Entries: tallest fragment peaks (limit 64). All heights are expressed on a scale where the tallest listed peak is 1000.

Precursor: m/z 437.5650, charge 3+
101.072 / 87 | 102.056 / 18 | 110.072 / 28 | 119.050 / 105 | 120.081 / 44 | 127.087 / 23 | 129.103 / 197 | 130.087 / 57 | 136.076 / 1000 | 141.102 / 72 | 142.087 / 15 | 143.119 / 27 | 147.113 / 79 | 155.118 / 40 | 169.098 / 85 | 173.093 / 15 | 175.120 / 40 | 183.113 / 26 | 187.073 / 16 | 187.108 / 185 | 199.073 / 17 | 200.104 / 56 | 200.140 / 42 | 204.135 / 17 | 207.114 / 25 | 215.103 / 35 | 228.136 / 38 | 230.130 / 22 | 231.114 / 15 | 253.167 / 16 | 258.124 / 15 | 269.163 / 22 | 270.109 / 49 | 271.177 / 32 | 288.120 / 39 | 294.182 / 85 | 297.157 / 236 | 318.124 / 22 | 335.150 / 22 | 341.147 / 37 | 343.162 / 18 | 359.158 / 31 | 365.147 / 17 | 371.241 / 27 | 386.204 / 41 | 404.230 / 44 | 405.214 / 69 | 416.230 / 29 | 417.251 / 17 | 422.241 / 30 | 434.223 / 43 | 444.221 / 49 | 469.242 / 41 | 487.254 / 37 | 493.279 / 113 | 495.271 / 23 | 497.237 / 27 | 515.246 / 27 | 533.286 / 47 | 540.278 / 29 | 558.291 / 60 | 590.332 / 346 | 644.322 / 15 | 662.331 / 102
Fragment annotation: y_1 = 147.113, y_2 = 294.182, y_3 = 422.241, y_4 = 493.279, y_5 = 590.332, b_2 = 200.140, b_3 = 271.177, b_4 = 386.204, b_5 = 487.254, b_6 = 558.291, y_1-H2O = 129.103, y_1-NH3 = 130.087, y_3-H2O = 404.230, y_3-NH3 = 405.214, b_2-NH3 = 183.113, b_3-H2O = 253.167, b_3-H2O^2 = 127.087, b_5-H2O = 469.242, b_6-H2O = 540.278, internal PA-CO = 141.102, internal PA = 169.098, internal TA = 173.093, internal AD = 187.073, internal AQ = 200.104, internal ADT-H2O = 270.109, internal ADT = 288.120, internal PAQ = 297.157, internal ADTA = 359.158, Q immonium = 101.072, F immonium = 120.081, Y immonium = 136.076
Interpretation: AKADTAYPAQFK
Chance of being right: 99%
Formula: C60H91N15O18; Monoisotopic mass: 1309.6667 Da; Intensity explained: 72%; Bonds covered: 10 of 11; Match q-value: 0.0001; Precursor neutral mass: 1309.673 Da

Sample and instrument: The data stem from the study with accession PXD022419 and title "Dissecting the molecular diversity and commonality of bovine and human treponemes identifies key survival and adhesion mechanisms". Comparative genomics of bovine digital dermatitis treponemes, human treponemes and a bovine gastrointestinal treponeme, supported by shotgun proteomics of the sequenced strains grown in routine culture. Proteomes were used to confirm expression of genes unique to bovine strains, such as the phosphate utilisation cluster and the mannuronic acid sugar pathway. Sample details: organism: Treponema sp. T19; material: cell pellet. Proteolytic enzyme: trypsin. Instrument of acquisition: Q Exactive.